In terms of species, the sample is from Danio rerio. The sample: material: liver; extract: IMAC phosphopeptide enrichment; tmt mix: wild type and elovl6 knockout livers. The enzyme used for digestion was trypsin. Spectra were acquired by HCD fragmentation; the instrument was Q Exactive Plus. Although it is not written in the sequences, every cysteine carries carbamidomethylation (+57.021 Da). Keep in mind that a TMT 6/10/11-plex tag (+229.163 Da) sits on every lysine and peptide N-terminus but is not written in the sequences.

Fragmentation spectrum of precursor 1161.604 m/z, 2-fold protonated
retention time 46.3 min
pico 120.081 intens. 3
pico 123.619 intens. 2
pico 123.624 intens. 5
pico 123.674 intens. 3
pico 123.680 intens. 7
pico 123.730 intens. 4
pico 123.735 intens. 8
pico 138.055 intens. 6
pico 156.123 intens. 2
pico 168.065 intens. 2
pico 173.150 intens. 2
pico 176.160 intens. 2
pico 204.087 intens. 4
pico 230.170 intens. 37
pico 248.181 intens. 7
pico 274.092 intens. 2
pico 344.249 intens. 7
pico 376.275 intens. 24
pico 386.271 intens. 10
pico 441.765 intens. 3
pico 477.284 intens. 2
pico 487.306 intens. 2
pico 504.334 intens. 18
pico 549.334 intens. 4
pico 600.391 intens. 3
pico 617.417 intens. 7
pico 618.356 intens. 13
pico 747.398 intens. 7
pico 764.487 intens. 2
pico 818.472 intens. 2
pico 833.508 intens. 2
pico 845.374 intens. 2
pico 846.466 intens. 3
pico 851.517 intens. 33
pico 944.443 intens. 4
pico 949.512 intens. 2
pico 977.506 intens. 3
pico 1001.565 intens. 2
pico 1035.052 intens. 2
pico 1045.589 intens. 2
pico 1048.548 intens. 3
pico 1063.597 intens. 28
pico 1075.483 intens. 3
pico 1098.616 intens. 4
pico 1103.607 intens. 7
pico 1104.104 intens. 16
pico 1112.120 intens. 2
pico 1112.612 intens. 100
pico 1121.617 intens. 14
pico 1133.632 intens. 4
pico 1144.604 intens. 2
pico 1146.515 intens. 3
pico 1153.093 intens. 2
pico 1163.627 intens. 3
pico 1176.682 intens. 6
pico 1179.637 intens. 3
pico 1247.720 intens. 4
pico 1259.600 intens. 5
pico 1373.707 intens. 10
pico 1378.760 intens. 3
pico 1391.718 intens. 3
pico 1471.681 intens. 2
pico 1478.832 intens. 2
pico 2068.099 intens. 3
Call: RYS[Phospho]EVMALPDSFIQK
Match confidence: confident
Modifications: phosphorylation on S3 | Chemical formula: C96[13C]8H167N22[15N]2O31PS | Matched intensity: 72% | Cleavages seen: 12 of 14 | From protein: Pyruvate kinase (pklr, Q7SXK3) | Species: Danio rerio | Observed mass: 2321.193 Da
Peaks accounted for:
Imm-F 120.08
tag ion 230.17
y1 376.28
b1 386.27
y2-NH3 487.31
y2 504.33
b2 549.33
y3-NH3 600.39
y3 617.42
b3-H3PO4 618.36
b4-H3PO4 747.40
y4 764.49
y5-H2O 833.51
b4 845.37
b5-H3PO4 846.47
y5 851.52
b5 944.44
y6-NH3 949.51
b6-H3PO4 977.51
y7-H2O 1045.59
b7-H3PO4 1048.55
y7 1063.60
b6 1075.48
precursor-H3PO4++ 1112.61
b7 1146.52
precursor-NH3++ 1153.09
y8 1176.68
y9 1247.72
b8 1259.60
b10-H3PO4 1373.71
y10 1378.76
b10 1471.68